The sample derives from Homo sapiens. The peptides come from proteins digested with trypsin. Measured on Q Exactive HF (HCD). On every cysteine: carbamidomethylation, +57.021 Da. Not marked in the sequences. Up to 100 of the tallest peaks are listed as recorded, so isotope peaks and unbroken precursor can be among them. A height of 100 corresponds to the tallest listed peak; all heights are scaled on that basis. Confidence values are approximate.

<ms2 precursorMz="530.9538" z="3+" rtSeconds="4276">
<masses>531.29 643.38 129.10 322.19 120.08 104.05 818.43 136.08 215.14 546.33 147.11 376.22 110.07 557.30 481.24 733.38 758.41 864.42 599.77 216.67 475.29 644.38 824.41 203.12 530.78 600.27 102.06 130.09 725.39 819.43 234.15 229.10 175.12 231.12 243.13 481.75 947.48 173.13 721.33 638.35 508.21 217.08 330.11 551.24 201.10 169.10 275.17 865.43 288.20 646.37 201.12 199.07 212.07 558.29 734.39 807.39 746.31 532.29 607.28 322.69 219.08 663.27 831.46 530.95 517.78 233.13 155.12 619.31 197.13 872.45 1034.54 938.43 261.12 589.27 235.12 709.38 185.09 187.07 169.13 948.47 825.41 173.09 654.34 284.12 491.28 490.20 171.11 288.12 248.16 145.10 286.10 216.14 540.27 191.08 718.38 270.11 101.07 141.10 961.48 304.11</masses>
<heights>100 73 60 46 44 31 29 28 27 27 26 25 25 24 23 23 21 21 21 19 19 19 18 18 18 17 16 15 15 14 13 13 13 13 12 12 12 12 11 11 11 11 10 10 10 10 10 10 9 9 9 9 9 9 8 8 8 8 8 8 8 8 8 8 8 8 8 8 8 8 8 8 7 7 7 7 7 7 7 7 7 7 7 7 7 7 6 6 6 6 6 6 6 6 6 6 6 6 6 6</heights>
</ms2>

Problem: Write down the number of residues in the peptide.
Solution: 14 residues.

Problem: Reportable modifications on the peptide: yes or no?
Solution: Yes. What should be reported: deamidation on N8.

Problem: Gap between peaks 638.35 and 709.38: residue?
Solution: The observed gap, 71.03, agrees with the residue mass of alanine (A), 71.04.

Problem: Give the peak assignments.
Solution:
147.11,y(1)
234.15,y(2)
491.28,y(4)
638.35,y(5)
709.38,y(6)
824.41,y(7)
1034.54,y(9)
517.78,y(9)++
557.30,b(5)
654.34,b(6)
129.10,y(1)-H2O
130.09,y(1)-NH3
216.14,y(2)-H2O
173.09,y(3)-H2O++
807.39,y(7)-NH3
141.10,b(3)-H2O++
540.27,b(5)-NH3
530.95,precursor+++
102.06,imm E
120.08,imm F
825.41,y(7) isotope

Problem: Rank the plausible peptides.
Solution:
1) KAVEEPLN(+0.98)AFKESK (prob. 99%)